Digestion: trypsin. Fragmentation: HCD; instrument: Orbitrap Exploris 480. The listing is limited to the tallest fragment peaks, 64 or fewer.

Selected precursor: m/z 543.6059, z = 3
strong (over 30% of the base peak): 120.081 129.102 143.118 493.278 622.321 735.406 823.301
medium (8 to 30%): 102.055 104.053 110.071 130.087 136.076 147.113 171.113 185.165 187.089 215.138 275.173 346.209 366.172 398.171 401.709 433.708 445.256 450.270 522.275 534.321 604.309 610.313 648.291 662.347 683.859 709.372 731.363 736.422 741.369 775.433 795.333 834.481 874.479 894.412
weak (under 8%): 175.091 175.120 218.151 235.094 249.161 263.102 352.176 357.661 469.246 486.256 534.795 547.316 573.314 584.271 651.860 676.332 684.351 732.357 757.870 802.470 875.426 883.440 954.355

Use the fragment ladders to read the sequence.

In neutral form, the 3+ precursor at m/z 543.6059 has a mass of 1627.796 Da.

y-ion series, C-terminus onward, starting at 19.018 (water plus a proton):
y1 147.113: +128.095 = K
y2 218.151: +71.038 = A
y3 275.173: +57.022 = G
y4 346.209: +71.036 = A
y5 493.278: +147.069 = F
y6 622.321: +129.043 = E
y7 735.406: +113.085 = L/I
y8 834.481: +99.075 = V
Remaining mass between the last y ion and MH+: 794.32 = a gap that this step does not resolve

b series, N-terminal residue first, counted from a proton (1.007):
b2 263.102: +262.095 = a gap that may be D + F, or M + M (this step gives no order)
b? 648.291: +385.189 = a gap that this step does not resolve
b? 795.333: +147.042 = M(+15.99)
b? 894.412: +99.079 = V

What the steps support is [262.095][385.189]M[+15.9949]VLEFAGAK; they leave the rest open. L = Leu or Ile.

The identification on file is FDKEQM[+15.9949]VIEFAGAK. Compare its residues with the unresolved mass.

Gap 262.095 -> FD (262.095)
Gap 385.189 -> KEQ (385.196)
Peptide mass: 1627.792 Da (calculated).

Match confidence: 99%
Explained peaks: immonium E at 102.055, immonium M at 104.053, immonium F at 120.081, y(1)-H2O at 129.102, y(1)-NH3 at 130.087, y(1) at 147.113, y(2) at 218.151, b(2) at 263.102, y(3) at 275.173, y(4) at 346.209, b(6)++ at 398.171, y(5) at 493.278, precursor-CH4SO+++ at 522.275, y(6)-H2O at 604.309, y(6) at 622.321, b(5) at 648.291, y(12)-CH4SO++ at 651.860, y(12)++ at 683.859, y(13)-CH4SO++ at 709.372, y(13)-H2O++ at 732.357, y(7) at 735.406, y(13)++ at 741.369, b(6) at 795.333, y(8) at 834.481, b(7) at 894.412